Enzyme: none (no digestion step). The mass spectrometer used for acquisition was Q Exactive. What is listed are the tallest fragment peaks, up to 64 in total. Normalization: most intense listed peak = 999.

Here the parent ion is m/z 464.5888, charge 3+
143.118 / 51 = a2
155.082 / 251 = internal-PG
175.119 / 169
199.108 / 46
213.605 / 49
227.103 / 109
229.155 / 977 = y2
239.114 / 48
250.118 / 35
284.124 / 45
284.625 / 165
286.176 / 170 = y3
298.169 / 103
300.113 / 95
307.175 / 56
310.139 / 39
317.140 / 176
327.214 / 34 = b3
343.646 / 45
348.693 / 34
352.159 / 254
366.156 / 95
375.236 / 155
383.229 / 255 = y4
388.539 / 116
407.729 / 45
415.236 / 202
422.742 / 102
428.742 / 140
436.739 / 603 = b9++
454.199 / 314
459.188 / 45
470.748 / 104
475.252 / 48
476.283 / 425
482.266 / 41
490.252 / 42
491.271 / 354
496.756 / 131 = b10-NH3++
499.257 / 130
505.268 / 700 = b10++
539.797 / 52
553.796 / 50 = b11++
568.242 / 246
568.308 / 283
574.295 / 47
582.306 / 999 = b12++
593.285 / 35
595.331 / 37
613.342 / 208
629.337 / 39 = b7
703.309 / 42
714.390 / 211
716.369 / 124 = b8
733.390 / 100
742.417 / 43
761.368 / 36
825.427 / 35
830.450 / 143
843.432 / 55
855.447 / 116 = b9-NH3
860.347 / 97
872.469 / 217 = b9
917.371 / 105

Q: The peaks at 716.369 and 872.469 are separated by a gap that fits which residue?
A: Gap of 156.100 observed, consistent with residue mass 156.101 for arginine (R).

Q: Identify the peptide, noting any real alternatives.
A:
1) GLRSGGTSRHPGPL (99%)

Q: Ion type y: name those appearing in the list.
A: y2, y3 and y4.